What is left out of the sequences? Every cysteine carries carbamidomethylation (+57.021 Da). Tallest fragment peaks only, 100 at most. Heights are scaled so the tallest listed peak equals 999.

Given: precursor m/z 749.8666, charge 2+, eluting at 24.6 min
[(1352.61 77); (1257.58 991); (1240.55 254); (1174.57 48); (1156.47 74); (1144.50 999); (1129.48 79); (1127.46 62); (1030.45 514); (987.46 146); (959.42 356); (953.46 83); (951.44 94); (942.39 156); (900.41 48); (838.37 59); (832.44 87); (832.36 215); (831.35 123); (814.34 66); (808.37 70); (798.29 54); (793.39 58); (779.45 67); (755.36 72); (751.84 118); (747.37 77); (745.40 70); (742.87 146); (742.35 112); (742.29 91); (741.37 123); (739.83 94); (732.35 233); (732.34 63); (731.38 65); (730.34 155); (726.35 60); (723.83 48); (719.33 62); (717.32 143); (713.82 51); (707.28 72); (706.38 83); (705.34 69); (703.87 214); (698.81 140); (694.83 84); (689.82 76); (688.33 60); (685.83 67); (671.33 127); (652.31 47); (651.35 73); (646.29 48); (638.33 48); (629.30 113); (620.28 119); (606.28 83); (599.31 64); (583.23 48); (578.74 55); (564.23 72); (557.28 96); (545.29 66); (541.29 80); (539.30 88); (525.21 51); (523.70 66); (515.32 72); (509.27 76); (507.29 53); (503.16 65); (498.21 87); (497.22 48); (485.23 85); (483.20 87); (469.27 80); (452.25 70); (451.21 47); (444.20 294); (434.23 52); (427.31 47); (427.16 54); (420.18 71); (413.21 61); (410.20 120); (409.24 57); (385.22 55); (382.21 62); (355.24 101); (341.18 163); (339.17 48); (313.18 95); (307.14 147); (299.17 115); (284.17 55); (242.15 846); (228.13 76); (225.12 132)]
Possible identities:
- LQINAQNCLHCK, 99%
PTMs: only the fixed ones
Chemical formula: C61H103N21O19S2
Precursor error: +0.4 ppm
Bonds covered: 10 of 11
Order taken from the database: L1-Q2
Peak annotations:
307.14: y2 +CK
444.20: y3 +H
557.28: y4 +L
717.32: y5 +C
831.35: y6 +N
959.42: y7 +Q
1030.45: y8 +A
1144.50: y9 +N
1257.58: y10 +I
629.30: y10^2+
242.15: b2 +LQ
355.24: b3 +I
469.27: b4 +N
1352.61: b11
814.34: y6-NH3
942.39: y7-NH3
1127.46: y9-NH3
1240.55: y10-NH3
225.12: b2-NH3
452.25: b4-NH3
651.35: b6-NH3
1174.57: b10-H2O
228.13: int. IN
299.17: int. INA

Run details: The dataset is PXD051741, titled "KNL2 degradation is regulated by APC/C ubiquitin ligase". Taxon: Arabidopsis thaliana. Conditions of this sample: extract: IgG bead affinity purification, in-gel tryptic digest. Proteolysis: trypsin. Data were collected on maXis.